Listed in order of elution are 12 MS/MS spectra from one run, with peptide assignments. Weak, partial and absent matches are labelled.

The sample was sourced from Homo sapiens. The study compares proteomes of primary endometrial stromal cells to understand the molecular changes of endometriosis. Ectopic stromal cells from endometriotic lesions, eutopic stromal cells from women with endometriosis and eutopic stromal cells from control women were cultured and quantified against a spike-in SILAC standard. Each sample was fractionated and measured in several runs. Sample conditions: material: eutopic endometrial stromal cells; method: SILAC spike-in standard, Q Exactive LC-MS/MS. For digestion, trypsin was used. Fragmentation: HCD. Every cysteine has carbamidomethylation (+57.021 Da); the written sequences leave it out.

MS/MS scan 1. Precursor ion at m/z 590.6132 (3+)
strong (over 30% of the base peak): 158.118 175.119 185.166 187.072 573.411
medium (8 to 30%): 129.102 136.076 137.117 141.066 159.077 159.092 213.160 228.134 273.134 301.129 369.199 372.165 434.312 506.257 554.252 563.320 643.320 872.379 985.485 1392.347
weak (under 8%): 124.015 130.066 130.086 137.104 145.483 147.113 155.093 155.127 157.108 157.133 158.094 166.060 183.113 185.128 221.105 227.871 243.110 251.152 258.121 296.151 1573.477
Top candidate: GEVQNWALNDHHGHR
Match probability: 0.99
Assignments: y1 at 175.119, y3 at 369.199, y4 at 506.257, y5 at 643.320, y7 at 872.379, y8 at 985.485, b2 at 187.072, y1-H2O at 157.108, y1-NH3 at 158.094, a2 at 159.077, internal-NWA at 372.165, imm W at 159.092

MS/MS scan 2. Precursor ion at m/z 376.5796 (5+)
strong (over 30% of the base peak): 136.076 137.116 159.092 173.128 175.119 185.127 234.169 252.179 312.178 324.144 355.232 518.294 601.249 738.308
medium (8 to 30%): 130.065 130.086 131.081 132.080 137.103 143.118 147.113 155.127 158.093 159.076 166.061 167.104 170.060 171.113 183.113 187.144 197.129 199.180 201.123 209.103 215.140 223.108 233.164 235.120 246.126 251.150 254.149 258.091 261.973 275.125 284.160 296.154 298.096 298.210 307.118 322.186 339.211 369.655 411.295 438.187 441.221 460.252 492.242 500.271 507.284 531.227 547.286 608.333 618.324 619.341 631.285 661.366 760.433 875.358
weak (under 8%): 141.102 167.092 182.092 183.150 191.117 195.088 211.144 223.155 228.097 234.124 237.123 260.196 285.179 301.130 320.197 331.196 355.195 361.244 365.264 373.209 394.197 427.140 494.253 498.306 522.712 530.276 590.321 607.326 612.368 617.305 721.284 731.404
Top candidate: ASITSSASLWHHCEHR
Match probability: 0.99
Assignments: y1 at 175.119, y2 at 312.178, y3 at 441.221, y4 at 601.249, y4++ at 301.130, y5 at 738.308, y5++ at 369.655, y6++ at 438.187, y7++ at 531.227, y9++ at 631.285, b2 at 159.076, b4 at 373.209, y1-NH3 at 158.093, y5-NH3 at 721.284, y7-NH3++ at 522.712, b3-H2O at 254.149, b4-H2O at 355.195, a2 at 131.081, internal-HCE at 427.140, imm W at 159.092

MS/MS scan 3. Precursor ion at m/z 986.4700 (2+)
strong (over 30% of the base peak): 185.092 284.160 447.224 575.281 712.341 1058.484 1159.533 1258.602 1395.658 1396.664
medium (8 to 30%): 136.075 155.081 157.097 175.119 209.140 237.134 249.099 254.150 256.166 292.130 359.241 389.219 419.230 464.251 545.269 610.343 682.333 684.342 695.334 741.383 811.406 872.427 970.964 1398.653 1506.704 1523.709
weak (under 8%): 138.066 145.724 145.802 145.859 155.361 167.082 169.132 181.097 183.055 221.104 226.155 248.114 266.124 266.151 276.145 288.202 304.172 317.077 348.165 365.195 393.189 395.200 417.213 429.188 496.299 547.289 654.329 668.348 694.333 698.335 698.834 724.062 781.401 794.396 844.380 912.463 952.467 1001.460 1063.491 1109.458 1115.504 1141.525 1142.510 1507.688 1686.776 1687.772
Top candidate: (ac)-SGVYQHVTGEMMGGHAIR
Match probability: 0.90
Assignments: y1 at 175.119, y2 at 288.202, y3 at 359.241, y4 at 496.299, y6 at 610.343, y7 at 741.383, y8 at 872.427, y9 at 1001.460, y10 at 1058.484, y11 at 1159.533, y12 at 1258.602, y13 at 1395.658, y13++ at 698.335, y14 at 1523.709, y15 at 1686.776, y11-H2O at 1141.525, y11-NH3 at 1142.510, y14-NH3 at 1506.704, internal-GHA at 266.124, internal-QHV at 365.195, internal-YQH at 429.188, imm Y at 136.075, y13++ isotope at 698.834, y13 isotope at 1396.664, y15 isotope at 1687.772

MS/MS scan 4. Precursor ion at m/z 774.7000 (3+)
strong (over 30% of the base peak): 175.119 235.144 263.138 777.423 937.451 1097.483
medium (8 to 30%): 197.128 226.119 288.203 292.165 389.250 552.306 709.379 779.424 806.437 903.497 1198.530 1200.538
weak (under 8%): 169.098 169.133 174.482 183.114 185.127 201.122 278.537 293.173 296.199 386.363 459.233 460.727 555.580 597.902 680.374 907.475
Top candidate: YVYKPVMNQTCCPQYTIR at M+1
Match probability: 0.75
Other candidates: YVYKPVMN(deam)QTCCPQYTIR 0.10; another sequence or form 0.15
Deamidation and a 13C precursor both add about 1 Da.
Assignments, assuming the first: y1 at 175.119, y2 at 288.203, y3 at 389.250, y4 at 552.306, y5 at 680.374, y6 at 777.423, y7 at 937.451, y8 at 1097.483, y9 at 1198.530, b2 at 263.138, a2 at 235.144, internal-PV-CO at 169.133, internal-PV at 197.128, internal-PQ at 226.119, internal-YK at 292.165

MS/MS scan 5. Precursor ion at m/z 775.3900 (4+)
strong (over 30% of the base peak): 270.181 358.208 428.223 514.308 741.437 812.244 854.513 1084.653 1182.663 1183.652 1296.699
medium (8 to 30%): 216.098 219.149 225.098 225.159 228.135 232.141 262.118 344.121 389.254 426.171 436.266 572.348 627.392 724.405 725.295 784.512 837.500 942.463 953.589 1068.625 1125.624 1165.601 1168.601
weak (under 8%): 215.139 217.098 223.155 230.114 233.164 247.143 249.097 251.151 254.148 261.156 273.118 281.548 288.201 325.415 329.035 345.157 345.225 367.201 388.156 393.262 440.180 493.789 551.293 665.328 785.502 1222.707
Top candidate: IGVFNTSGGSHSGQNSGTLNGGDVINLRPNK at M+1
Match probability: 0.60
Other candidates: IGVFN(deam)TSGGSHSGQNSGTLNGGDVINLRPNK 0.10; IGVFNTSGGSHSGQN(deam)SGTLNGGDVINLRPNK 0.10; IGVFNTSGGSHSGQ(deam)NSGTLNGGDVINLRPNK 0.05
Assignments, assuming the first: y2 at 261.156, y3 at 358.208, y4 at 514.308, y5 at 627.392, y6 at 741.437, y7 at 854.513, y8 at 953.589, y9 at 1068.625, y11 at 1182.663, y12 at 1296.699, b3 at 270.181, y6-NH3 at 724.405, y7-NH3 at 837.500, internal-TL at 215.139, internal-NT at 216.098, internal-VF-CO at 219.149, internal-SH at 225.098, internal-LN at 228.135, internal-VF at 247.143, internal-FN at 262.118, internal-SGQ at 273.118, internal-NGGD at 344.121

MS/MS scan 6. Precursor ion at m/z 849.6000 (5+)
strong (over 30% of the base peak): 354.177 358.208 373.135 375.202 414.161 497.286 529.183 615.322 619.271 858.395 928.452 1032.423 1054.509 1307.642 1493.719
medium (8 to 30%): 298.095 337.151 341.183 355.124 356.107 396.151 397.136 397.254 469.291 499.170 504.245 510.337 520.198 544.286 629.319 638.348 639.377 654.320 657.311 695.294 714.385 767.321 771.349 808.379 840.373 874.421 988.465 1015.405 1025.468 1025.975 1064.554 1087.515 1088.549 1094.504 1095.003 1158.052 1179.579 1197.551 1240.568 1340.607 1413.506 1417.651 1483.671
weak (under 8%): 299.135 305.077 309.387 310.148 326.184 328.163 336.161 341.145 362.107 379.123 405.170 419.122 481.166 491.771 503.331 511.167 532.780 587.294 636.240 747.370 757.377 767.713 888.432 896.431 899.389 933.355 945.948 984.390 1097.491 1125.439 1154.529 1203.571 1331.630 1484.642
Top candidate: VFQEDPNSDPQQPTFSLTAHLHQAHSQDVNCVAWNPK at M+1
Match probability: 0.85
Other candidates: another sequence or form 0.15
Assignments: y3 at 358.208, y4 at 544.286, y5 at 615.322, y6 at 714.385, y7 at 874.421, y8 at 988.465, y12 at 1417.651, y26++ at 1493.719, b3 at 375.202, b4 at 504.245, b5 at 619.271, b9 at 1032.423, y3-NH3 at 341.183, b8-H2O at 899.389, b9-NH3 at 1015.405, internal-PNS at 299.135, internal-TAH at 310.148, internal-DPQ at 341.145, internal-PQQ at 354.177, internal-QED-H2O at 355.124, internal-QED at 373.135, internal-DPNS at 414.161

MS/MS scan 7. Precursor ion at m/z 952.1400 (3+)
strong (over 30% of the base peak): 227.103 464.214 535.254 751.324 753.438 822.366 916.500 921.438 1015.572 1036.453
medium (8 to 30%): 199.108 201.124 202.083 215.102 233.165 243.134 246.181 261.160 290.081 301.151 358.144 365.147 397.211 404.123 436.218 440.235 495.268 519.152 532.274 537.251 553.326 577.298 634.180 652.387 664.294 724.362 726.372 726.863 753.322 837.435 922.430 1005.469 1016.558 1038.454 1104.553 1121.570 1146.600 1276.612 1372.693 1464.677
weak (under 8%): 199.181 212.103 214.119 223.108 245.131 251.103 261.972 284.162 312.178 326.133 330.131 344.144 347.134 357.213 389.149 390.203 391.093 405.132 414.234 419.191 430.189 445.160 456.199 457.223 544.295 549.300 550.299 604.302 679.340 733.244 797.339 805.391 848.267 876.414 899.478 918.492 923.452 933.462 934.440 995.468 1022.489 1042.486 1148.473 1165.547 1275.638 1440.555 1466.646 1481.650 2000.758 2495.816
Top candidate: QGWTVLHEAVSTGDPEMVYTVLQHR at M+1
Match probability: 0.90
Assignments: y2 at 312.178, y3 at 440.235, y4 at 553.326, y5 at 652.387, y6 at 753.438, y7 at 916.500, y8 at 1015.572, y9 at 1146.600, y10 at 1275.638, y11 at 1372.693, b9 at 1022.489, b10 at 1121.570, y7-NH3 at 899.478, b7-NH3 at 805.391, b8-H2O at 933.462, b8-NH3 at 934.440, b9-NH3 at 1005.469, b10-NH3 at 1104.553, b14-NH3 at 1464.677, b19-NH3++ at 1042.486, internal-PEM at 358.144

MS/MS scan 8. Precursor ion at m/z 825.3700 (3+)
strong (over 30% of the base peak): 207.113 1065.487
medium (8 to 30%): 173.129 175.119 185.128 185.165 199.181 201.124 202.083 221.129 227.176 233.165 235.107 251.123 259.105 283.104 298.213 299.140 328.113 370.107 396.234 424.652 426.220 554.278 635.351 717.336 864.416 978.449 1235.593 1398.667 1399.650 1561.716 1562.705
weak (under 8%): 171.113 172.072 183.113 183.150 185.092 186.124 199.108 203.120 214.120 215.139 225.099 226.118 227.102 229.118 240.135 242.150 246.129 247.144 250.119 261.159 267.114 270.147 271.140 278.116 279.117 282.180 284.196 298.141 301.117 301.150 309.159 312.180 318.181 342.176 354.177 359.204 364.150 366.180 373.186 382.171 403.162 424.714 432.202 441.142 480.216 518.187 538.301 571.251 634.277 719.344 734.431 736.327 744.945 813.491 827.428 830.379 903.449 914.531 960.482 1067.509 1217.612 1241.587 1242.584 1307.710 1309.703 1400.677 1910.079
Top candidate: SFEGNVFMYYGLSNFYQNHR at M+1
Match probability: 0.75
Other candidates: SFEGN(deam)VFMYYGLSNFYQNHR 0.15
Deamidation and a 13C precursor both add about 1 Da.
Assignments, assuming the first: y1 at 175.119, y2 at 312.180, y3 at 426.220, y4 at 554.278, y5 at 717.336, y6 at 864.416, y7 at 978.449, y8 at 1065.487, y10 at 1235.593, y11 at 1398.667, y12 at 1561.716, b2 at 235.107, b3 at 364.150, b6 at 634.277, b4-H2O at 403.162, b5-NH3 at 518.187, a2 at 207.113, internal-GNV at 271.140

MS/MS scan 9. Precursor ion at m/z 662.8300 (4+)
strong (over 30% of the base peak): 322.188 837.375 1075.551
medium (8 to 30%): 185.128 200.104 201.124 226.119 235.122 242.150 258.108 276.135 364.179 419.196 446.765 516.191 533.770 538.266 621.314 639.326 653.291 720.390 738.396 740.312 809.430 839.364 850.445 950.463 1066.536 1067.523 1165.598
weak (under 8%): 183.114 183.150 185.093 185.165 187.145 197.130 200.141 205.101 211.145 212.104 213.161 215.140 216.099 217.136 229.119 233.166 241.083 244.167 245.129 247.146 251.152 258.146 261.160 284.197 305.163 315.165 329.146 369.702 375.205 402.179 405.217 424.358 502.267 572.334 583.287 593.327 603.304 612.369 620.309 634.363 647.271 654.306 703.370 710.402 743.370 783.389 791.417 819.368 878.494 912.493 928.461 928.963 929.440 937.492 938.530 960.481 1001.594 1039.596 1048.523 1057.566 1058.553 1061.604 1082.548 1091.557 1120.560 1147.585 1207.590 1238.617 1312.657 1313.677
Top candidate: HPFASVVAQEVFQ(deam)SGIIPSDTDFR
Match probability: 0.70
Other candidates: HPFASVVAQEVFQSGIIPSDTDFR at M+1 0.30
Deamidation and a 13C precursor both add about 1 Da.
Assignments, assuming the first: y2 at 322.188, y4 at 538.266, y5 at 653.291, y6 at 740.312, y7 at 837.375, y7++ at 419.196, y8 at 950.463, y10 at 1120.560, y11 at 1207.590, b2 at 235.122, b6 at 639.326, b7 at 738.396, b7++ at 369.702, b8 at 809.430, b8++ at 405.217, b9 at 937.492, b10 at 1066.536, b10++ at 533.770, b11 at 1165.598, b12 at 1312.657, y2-NH3 at 305.163, y7-H2O at 819.368, y14-NH3++ at 783.389, b3-H2O at 364.179, b6-H2O at 621.314, b7-H2O at 720.390, b8-H2O at 791.417, b10-H2O at 1048.523, b11-H2O at 1147.585, a7 at 710.402, internal-IP-CO at 183.150, internal-PS at 185.093, internal-AQ at 200.104, internal-EV-CO at 201.124, internal-IP at 211.145, internal-PF-CO at 217.136, internal-EV at 229.119, internal-PF at 245.129, internal-VF at 247.146, internal-QE at 258.108, internal-ASV at 258.146, internal-GII at 284.197, internal-AQE at 329.146, internal-PFASV at 502.267, internal-PSDTD at 516.191

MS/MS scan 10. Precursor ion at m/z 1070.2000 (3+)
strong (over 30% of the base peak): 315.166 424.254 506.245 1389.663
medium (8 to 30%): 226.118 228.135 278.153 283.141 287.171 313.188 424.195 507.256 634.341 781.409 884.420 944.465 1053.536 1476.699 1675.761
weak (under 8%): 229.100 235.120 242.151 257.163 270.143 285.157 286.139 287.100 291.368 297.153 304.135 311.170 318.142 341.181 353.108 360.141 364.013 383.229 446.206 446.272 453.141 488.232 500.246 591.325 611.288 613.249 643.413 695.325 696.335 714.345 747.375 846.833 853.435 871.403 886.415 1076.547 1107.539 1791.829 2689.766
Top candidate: SNLLTQDNGILTFSNLSPGQYYFKPMMK at M+1
Match probability: 0.65
Other candidates: SNLLTQDNGILTFSN(deam)LSPGQYYFKPMMK 0.10; SNLLTQDN(deam)GILTFSNLSPGQYYFKPMMK 0.10
Assignments, assuming the first: y2 at 278.153, y4 at 506.245, y5 at 634.341, y6 at 781.409, y7 at 944.465, y8 at 1107.539, y11 at 1389.663, y12 at 1476.699, y18++ at 1076.547, b3 at 315.166, b8 at 886.415, y4-H2O at 488.232, b3-H2O at 297.153, a3 at 287.171, internal-NL at 228.135, internal-PM at 229.100, internal-PGQ at 283.141, internal-NGI at 285.157, internal-DNG at 287.100, internal-PMM at 360.141, internal-PGQY at 446.206

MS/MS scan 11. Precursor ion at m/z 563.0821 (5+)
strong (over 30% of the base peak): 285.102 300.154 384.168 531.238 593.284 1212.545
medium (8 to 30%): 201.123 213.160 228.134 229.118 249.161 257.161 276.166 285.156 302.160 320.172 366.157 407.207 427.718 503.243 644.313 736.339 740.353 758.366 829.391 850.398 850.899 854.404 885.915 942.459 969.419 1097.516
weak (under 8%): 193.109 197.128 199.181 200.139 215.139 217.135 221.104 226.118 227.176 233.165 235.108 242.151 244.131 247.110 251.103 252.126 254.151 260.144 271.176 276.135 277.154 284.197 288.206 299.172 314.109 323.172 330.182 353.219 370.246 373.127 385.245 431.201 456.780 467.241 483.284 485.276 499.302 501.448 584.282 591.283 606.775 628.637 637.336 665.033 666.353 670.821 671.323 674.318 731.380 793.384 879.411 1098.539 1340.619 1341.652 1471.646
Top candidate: HM(ox)VFLGGAVLADIMKDKDNFWMTR
Match probability: 0.99
Assignments: y2 at 276.166, y3 at 407.207, y4 at 593.284, y5 at 740.353, y6 at 854.404, y7 at 969.419, y8 at 1097.516, y9 at 1212.545, y9++ at 606.775, y10 at 1340.619, y10++ at 670.821, y11++ at 736.339, y13++ at 850.398, y14++ at 885.915, y15++ at 942.459, y15+++ at 628.637, b2 at 285.102, b3 at 384.168, b4 at 531.238, b5 at 644.313, b7 at 758.366, b8 at 829.391, b2-CH4SO at 221.104, b3-CH4SO at 320.172, b3-H2O at 366.157, b4-CH4SO at 467.241, a4 at 503.243, internal-DI-CO at 201.123, internal-VL at 213.160, internal-LGG at 228.134, internal-DI at 229.118, internal-M(ox)V at 247.110, internal-MK at 260.144, internal-AVL at 284.197, internal-GGAV at 285.156, internal-LGGA at 299.172, internal-LAD at 300.154, y10++ isotope at 671.323, y13++ isotope at 850.899

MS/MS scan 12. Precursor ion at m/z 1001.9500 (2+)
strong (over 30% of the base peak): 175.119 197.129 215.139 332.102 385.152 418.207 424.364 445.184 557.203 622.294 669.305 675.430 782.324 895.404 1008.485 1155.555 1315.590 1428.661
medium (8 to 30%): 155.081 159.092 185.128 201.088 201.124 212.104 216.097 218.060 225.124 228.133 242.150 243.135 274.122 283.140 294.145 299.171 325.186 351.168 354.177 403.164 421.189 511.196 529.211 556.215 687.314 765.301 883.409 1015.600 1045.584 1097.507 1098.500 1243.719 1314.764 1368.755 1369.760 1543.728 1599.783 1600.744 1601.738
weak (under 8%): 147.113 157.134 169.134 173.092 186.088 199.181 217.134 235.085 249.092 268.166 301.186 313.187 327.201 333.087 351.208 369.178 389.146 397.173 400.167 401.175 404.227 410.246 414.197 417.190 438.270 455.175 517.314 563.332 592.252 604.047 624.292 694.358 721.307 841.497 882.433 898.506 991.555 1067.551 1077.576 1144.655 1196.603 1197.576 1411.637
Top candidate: ELCGNLCFLLCGFNER at M+1
Match probability: 0.90
Assignments: y1 at 175.119, y3 at 418.207, y5 at 622.294, y6 at 782.324, y7 at 895.404, y8 at 1008.485, y9 at 1155.555, y10 at 1315.590, y11 at 1428.661, b2 at 243.135, b3 at 403.164, b6 at 687.314, y3-NH3 at 401.175, y6-NH3 at 765.301, y11-NH3 at 1411.637, b2-H2O at 225.124, b3-H2O at 385.152, b5-H2O at 556.215, b5-NH3 at 557.203, b6-H2O at 669.305, a2 at 215.139, internal-CG at 218.060, internal-NL at 228.133, internal-LC at 274.122, internal-CGN at 332.102, internal-LCF at 421.189, internal-LCGN at 445.184